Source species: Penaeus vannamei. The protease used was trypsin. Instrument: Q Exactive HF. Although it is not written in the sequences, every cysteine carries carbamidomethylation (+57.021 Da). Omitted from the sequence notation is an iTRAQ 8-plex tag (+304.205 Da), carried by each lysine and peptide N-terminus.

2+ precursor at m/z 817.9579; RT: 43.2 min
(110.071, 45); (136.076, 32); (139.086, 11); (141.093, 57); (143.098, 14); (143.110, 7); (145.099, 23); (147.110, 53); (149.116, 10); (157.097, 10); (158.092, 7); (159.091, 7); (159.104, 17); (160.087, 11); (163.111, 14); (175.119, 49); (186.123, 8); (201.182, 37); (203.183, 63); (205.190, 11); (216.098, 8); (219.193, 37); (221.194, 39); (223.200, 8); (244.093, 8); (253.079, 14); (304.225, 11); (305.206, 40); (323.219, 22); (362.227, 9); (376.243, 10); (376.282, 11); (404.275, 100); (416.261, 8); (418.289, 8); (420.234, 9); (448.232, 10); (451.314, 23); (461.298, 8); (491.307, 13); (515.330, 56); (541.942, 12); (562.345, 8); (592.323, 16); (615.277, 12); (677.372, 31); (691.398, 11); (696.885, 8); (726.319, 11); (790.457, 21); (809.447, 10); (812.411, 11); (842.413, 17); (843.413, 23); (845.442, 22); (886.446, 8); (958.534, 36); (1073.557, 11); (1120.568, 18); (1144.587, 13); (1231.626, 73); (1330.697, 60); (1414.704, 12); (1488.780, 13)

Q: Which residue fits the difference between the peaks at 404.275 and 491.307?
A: Gap: 87.032 | Match: serine (S) | Residue mass: 87.032

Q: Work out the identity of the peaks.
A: 175.119 (y1), 416.261 (y4), 515.330 (y5), 845.442 (y8), 958.534 (y9), 1073.557 (y10), 1144.587 (y11), 1231.626 (y12), 404.275 (b1), 491.307 (b2), 562.345 (b3), 677.372 (b4), 790.457 (b5), 1120.568 (b8), 158.092 (y1-NH3), 1330.697 (b11-NH3), 376.282 (a1), 809.447 (prec-NH3 2+)

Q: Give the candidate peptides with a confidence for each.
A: VSADISQDVAGLR [99%]

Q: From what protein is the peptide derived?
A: phospholipase D (C7M84_008512, A0A3R7PIK3), residues 68 to 80.

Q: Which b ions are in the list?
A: b1, b2, b3, b4, b5 and b8.

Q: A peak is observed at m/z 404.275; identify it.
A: m/z 404.275 corresponds to b1, i.e. the first residue (V), charge 1+.

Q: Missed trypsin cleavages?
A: Zero missed sites.